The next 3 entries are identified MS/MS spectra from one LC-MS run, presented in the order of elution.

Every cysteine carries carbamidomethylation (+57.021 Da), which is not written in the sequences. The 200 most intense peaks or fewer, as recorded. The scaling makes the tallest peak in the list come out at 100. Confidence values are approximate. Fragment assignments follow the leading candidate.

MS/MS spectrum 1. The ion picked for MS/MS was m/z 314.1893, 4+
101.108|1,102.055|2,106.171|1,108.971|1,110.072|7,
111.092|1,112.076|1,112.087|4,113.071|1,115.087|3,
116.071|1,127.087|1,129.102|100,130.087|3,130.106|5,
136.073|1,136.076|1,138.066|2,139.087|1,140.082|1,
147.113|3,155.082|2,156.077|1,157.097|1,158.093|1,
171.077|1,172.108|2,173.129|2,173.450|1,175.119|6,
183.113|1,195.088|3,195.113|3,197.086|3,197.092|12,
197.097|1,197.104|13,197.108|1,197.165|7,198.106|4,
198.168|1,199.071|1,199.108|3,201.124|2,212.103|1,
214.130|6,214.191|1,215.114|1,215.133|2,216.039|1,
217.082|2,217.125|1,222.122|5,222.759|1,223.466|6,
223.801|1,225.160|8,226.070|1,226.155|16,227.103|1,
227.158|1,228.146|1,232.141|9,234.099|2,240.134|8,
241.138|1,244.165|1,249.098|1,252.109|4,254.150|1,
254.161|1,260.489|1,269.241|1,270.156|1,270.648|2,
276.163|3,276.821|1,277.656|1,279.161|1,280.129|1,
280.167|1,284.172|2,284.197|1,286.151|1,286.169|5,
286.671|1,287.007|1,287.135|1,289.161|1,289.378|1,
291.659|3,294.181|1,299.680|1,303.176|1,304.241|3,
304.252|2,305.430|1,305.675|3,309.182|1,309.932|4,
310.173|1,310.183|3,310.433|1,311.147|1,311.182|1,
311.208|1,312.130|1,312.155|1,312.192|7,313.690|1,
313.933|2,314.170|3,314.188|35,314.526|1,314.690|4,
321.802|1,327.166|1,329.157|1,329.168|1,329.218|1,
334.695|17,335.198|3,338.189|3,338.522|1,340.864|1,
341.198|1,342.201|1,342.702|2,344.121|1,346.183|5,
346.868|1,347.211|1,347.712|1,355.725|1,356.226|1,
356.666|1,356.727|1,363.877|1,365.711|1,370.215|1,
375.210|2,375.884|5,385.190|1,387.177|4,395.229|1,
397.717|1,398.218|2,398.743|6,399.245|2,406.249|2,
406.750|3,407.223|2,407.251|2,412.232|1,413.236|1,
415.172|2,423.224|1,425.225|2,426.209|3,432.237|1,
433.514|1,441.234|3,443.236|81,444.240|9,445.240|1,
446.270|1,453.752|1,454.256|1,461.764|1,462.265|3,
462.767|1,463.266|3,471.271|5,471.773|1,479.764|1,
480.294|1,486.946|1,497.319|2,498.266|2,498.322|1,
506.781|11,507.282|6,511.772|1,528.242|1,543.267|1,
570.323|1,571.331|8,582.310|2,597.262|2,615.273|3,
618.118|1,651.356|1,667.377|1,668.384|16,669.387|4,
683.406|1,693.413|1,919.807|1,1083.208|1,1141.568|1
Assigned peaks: 175.119 -> y1, 232.141 -> y2, 346.183 -> y3, 443.236 -> y4, 222.122 -> y4^2, 571.331 -> y5, 286.169 -> y5^2, 668.384 -> y6, 334.695 -> y6^2, 223.466 -> y6^3, 398.743 -> y7^2, 463.266 -> y8^2, 309.182 -> y8^3, 506.781 -> y9^2, 338.189 -> y9^3, 375.884 -> y10^3, 329.218 -> b3, 683.406 -> b6, 158.093 -> y1-17, 214.130 -> y2-18, 215.114 -> y2-17, 329.157 -> y3-17, 425.225 -> y4-18, 426.209 -> y4-17, 277.656 -> y5-17^2, 651.356 -> y6-17, 454.256 -> y8-18^2, 498.266 -> y9-17^2, 225.160 -> b2-17, 311.208 -> b3-18, 312.192 -> b3-17, 441.234 -> b4-17, 446.270 -> b8-17^2, 101.108 -> a1, 214.191 -> a2, 309.932 -> precursor-17^4, 314.188 -> precursor^4, 173.129 -> int LS-28, 183.113 -> int LS-18, 199.071 -> int SE-18, 201.124 -> int LS, 212.103 -> int PN, 217.082 -> int SE, 226.155 -> int KP, 102.055 -> imm E, 112.087 -> imm R-17, 215.133 -> y2-18 iso1, 223.801 -> y6^3 iso1, 227.158 -> int KP iso1, 286.671 -> y5^2 iso1, 310.183 -> precursor-17^4 iso1, 310.433 -> precursor-17^4 iso2, 335.198 -> y6^2 iso1, 338.522 -> y9^3 iso1, 399.245 -> y7^2 iso1, 444.240 -> y4 iso1, 445.240 -> y4 iso2, 507.282 -> y9^2 iso1, 669.387 -> y6 iso1
Candidate: KLSEKPKPNGR
Certainty: high
Next best: none found
Chemical formula: C54H96N18O16 | Protein match: Protein LYRIC (MTDH, Q86UE4) | Species: Homo sapiens | Stretches of unproven order: none

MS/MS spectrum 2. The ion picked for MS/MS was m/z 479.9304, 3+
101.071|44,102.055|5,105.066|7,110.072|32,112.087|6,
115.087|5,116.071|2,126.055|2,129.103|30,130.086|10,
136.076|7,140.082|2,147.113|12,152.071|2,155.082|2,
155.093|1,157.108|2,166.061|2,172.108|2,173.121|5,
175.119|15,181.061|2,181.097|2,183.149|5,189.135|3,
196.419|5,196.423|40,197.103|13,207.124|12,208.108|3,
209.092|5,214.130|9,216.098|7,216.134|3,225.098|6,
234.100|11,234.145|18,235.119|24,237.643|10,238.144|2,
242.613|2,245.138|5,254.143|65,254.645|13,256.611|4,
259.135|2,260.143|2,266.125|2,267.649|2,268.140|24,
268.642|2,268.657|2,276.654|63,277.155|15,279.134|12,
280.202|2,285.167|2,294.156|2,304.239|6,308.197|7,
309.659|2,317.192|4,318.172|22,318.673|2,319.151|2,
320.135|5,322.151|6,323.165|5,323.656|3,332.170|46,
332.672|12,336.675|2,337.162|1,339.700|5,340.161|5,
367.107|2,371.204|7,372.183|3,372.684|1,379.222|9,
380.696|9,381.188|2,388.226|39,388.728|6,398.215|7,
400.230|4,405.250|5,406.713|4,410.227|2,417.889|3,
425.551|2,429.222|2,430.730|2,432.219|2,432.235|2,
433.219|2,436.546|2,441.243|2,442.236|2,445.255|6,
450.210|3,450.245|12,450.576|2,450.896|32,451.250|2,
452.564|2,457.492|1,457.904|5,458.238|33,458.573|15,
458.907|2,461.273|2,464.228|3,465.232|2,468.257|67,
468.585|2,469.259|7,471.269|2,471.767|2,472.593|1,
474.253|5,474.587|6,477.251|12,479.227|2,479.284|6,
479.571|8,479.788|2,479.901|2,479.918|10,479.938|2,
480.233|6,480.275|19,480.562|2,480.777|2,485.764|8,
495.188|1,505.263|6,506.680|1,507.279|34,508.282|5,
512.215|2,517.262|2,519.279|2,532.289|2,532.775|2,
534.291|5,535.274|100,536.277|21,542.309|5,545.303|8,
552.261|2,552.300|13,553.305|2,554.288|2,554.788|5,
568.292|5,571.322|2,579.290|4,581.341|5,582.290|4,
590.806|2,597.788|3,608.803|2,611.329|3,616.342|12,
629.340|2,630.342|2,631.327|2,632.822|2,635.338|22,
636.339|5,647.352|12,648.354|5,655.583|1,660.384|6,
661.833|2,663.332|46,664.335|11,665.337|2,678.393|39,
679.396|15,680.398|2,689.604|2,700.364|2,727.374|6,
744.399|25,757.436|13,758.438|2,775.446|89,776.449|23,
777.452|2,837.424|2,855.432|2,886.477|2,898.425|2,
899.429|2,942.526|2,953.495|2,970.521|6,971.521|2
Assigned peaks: 147.113 -> y1, 234.145 -> y2, 371.204 -> y3, 468.257 -> y4, 581.341 -> y5, 678.393 -> y6, 339.700 -> y6^2, 775.446 -> y7, 388.226 -> y7^2, 214.130 -> b2, 398.215 -> b4, 535.274 -> b5, 268.140 -> b5^2, 663.332 -> b6, 332.170 -> b6^2, 380.696 -> b7^2, 429.222 -> b8^2, 970.521 -> b9, 485.764 -> b9^2, 534.291 -> b10^2, 129.103 -> y1-18, 130.086 -> y1-17, 216.134 -> y2-18, 450.245 -> y4-18, 660.384 -> y6-18, 757.436 -> y7-18, 379.222 -> y7-18^2, 886.477 -> y8-17, 197.103 -> b2-17, 294.156 -> b3-17, 381.188 -> b4-17, 517.262 -> b5-18, 259.135 -> b5-18^2, 323.165 -> b6-18^2, 323.656 -> b6-17^2, 372.183 -> b7-17^2, 953.495 -> b9-17, 477.251 -> b9-17^2, 507.279 -> a5, 635.338 -> a6, 942.526 -> a9, 474.253 -> precursor-17^3, 207.124 -> int PH-28, 225.098 -> int SH, 235.119 -> int PH, 266.125 -> int HQ, 308.197 -> int PPL, 322.151 -> int PSH, 405.250 -> int PPLP, 445.255 -> int PLPH, 450.210 -> int PSHQ, 532.289 -> int PLPHS, 542.309 -> int PPLPH, 629.340 -> int PPLPHS, 101.071 -> imm Q, 110.072 -> imm H, 112.087 -> imm R-17, 268.642 -> b5^2 iso1, 332.672 -> b6^2 iso1, 372.684 -> b7-17^2 iso1, 388.728 -> y7^2 iso1, 451.250 -> y4-18 iso1, 469.259 -> y4 iso1, 474.587 -> precursor-17^3 iso1, 508.282 -> a5 iso1, 536.277 -> b5 iso1, 636.339 -> a6 iso1, 664.335 -> b6 iso1, 665.337 -> b6 iso2, 679.396 -> y6 iso1, 680.398 -> y6 iso2, 758.438 -> y7-18 iso1, 776.449 -> y7 iso1, 777.452 -> y7 iso2, 971.521 -> b9 iso1
Candidate: GRPSHQPPLPHSK
Certainty: high
Next best: none found
Chemical formula: C63H100N22O17 | Protein match: Ankyrin repeat and SAM domain-containing protein 6 (ANKS6, Q68DC2) | Species: Homo sapiens | Stretches of unproven order: G1-R2, P3-S4

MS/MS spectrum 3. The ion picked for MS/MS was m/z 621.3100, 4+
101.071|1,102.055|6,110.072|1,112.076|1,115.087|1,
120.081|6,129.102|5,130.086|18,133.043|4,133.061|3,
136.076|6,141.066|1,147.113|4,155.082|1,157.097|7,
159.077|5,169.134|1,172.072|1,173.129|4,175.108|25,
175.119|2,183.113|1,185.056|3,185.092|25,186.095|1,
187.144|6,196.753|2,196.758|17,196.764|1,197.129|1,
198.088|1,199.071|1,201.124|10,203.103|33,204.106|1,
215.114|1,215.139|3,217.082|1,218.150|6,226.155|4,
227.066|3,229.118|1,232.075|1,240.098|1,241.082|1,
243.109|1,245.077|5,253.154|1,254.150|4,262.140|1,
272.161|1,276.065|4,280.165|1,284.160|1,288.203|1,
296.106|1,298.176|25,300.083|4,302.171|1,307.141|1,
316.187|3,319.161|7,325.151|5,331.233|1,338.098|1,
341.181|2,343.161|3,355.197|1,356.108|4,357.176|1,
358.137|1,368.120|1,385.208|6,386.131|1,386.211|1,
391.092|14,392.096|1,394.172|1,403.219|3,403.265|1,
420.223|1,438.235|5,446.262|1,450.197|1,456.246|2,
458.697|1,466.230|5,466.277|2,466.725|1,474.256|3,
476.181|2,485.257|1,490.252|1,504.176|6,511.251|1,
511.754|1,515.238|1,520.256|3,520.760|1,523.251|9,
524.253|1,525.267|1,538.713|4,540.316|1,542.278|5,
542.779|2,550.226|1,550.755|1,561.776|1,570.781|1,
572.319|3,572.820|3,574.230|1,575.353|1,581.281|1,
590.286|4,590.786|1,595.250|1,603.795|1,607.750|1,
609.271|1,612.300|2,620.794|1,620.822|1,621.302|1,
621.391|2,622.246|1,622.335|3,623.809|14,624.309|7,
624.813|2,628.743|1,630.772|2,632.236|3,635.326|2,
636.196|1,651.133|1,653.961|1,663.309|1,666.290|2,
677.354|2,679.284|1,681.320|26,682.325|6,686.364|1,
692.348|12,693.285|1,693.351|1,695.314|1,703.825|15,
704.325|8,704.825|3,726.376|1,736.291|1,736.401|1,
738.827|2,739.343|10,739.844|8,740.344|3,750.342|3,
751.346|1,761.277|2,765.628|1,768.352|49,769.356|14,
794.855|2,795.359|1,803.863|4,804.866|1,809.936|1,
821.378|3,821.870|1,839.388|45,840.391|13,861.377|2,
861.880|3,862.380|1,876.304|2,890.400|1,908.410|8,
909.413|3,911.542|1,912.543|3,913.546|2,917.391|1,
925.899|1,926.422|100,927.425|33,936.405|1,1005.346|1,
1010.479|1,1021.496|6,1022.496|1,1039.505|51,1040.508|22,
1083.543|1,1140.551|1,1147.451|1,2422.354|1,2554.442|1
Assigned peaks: 147.113 -> y1, 262.140 -> y2, 319.161 -> y3, 466.230 -> y4, 523.251 -> y5, 681.320 -> y7, 768.352 -> y8, 839.388 -> y9, 926.422 -> y10, 1039.505 -> y11, 520.256 -> y11^2, 1140.551 -> y12, 570.781 -> y12^2, 485.257 -> b9^2, 129.102 -> y1-18, 130.086 -> y1-17, 663.309 -> y7-18, 750.342 -> y8-18, 821.378 -> y9-18, 908.410 -> y10-18, 1021.496 -> y11-18, 561.776 -> y12-18^2, 511.251 -> b5-18, 612.300 -> b6-18, 101.071 -> a1, 141.066 -> int TG-18, 159.077 -> int TG, 173.129 -> int LS-28, 175.108 -> int TT-28, 183.113 -> int LS-18, 185.092 -> int TT-18, 187.144 -> int TL-28, 197.129 -> int TL-18, 201.124 -> int LS, 203.103 -> int TT, 215.139 -> int TL, 254.150 -> int TGI-18, 272.161 -> int TGI, 284.160 -> int TLS-18, 298.176 -> int TTL-18, 302.171 -> int TLS, 316.187 -> int TTL, 403.219 -> int TTLS, 102.055 -> imm E, 120.081 -> imm F, 186.095 -> int TT-18 iso1, 204.106 -> int TT iso1, 520.760 -> y11^2 iso1, 524.253 -> y5 iso1, 682.325 -> y7 iso1, 751.346 -> y8-18 iso1, 769.356 -> y8 iso1, 840.391 -> y9 iso1, 909.413 -> y10-18 iso1, 927.425 -> y10 iso1, 1022.496 -> y11-18 iso1, 1040.508 -> y11 iso1
Candidate: QTGIETPNKSGKTTLSASGTGFGDK
Certainty: fairly high
Next best: none found
Chemical formula: C104H172N30O40 | Protein match: Nuclear pore complex protein Nup153 (NUP153, P49790) | Species: Homo sapiens | Stretches of unproven order: Q1-K9, S10-T13, G19-T20

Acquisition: Sample species: Homo sapiens. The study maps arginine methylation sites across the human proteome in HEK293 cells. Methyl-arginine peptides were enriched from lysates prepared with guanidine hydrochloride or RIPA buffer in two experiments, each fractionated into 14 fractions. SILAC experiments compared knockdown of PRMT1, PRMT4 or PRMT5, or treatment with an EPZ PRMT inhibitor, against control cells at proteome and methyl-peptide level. Sample details: strain: HEK293; material: cells; fraction: 06. Proteins were digested with trypsin. The peptide ions were fragmented by HCD.